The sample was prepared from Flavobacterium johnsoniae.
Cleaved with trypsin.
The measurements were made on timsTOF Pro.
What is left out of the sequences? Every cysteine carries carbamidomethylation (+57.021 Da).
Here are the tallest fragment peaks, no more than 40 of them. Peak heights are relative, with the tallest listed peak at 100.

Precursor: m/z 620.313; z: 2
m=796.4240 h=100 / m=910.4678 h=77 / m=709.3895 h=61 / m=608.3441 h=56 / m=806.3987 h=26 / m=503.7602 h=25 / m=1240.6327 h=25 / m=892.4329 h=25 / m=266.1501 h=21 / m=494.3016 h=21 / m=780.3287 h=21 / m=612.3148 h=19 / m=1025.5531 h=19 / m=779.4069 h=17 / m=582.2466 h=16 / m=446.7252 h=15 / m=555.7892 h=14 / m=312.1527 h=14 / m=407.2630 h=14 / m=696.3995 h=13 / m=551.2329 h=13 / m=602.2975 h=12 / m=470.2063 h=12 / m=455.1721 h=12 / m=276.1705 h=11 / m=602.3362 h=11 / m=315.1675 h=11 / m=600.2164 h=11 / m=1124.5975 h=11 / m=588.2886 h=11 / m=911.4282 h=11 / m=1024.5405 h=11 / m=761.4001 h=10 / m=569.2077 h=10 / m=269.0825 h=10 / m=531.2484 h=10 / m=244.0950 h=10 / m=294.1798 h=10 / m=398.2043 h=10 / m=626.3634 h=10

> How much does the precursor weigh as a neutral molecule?
It is 1238.611 Da, since (m/z − 1.00728) × 2 gives that value.

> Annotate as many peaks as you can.
| m/z | ion |
|---|---|
| 276.17 | y2-H2O |
| 294.18 | y2 |
| 312.15 | b3-H2O |
| 315.17 | int(SLN) |
| 407.26 | y3 |
| 446.73 | y8-H2O(2+) |
| 494.30 | y4 |
| 503.76 | y9-NH3(2+) |
| 531.25 | b5 |
| 555.79 | y10(2+) |
| 608.34 | y5 |
| 709.39 | y6 |
| 779.41 | y7-NH3 |
| 796.42 | y7 |
| 910.47 | y8 |

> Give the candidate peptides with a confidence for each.
1) ESLNSTNSLFK | confident

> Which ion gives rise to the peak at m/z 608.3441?
m/z 608.3441 is due to y5, that is, the last 5 residues (NSLFK), charge 1+.

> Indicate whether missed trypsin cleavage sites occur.
None.

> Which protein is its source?
Type I restriction enzyme endonuclease subunit (Fjoh_4396, A5FBL4), residues 191 to 201.

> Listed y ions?
y2, y3, y4, y5, y6, y7, y8 and y10.